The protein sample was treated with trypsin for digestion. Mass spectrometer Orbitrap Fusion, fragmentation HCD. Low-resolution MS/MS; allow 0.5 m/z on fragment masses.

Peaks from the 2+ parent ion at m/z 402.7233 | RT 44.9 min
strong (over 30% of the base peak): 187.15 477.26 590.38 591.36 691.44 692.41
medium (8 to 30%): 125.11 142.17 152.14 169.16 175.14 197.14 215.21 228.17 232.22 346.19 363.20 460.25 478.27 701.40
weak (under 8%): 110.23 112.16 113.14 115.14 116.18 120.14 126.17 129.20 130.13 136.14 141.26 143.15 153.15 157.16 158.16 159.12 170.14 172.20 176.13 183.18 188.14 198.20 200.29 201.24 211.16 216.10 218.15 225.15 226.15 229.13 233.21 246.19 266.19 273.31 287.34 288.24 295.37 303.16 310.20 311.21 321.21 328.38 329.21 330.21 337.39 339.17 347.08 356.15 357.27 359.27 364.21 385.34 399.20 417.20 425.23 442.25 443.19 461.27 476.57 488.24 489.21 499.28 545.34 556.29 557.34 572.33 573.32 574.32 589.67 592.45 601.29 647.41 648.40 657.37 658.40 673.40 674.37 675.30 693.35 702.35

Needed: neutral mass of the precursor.
From (m/z − 1.00728) × 2 we get 803.432 Da.

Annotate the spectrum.
175.14: y1 +R; 232.22: y2 +G; 363.20: y3 +M; 477.26: y4 +N; 590.38: y5 +L; 691.44: y6 +T; 215.21: b2 +LT; 328.38: b3 +L; 442.25: b4 +N; 158.16: y1-NH3; 460.25: y4-NH3; 673.40: y6-H2O; 674.37: y6-NH3; 197.14: b2-H2O; 310.20: b3-H2O; 187.15: a2; 346.19: y3-NH3 or y6^2+; 364.21: y3 iso1; 461.27: y4-NH3 iso1; 478.27: y4 iso1; 591.36: y5 iso1; 675.30: y6-NH3 iso1; 692.41: y6 iso1

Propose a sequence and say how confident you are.
LTLNMGR
How sure: very high

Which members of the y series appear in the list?
y1, y2, y3, y4, y5 and y6.

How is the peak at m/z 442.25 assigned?
The peak at m/z 442.25 is the ion b4, which here means the first 4 residues (LTLN), charge 1+.

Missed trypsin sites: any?
No, none.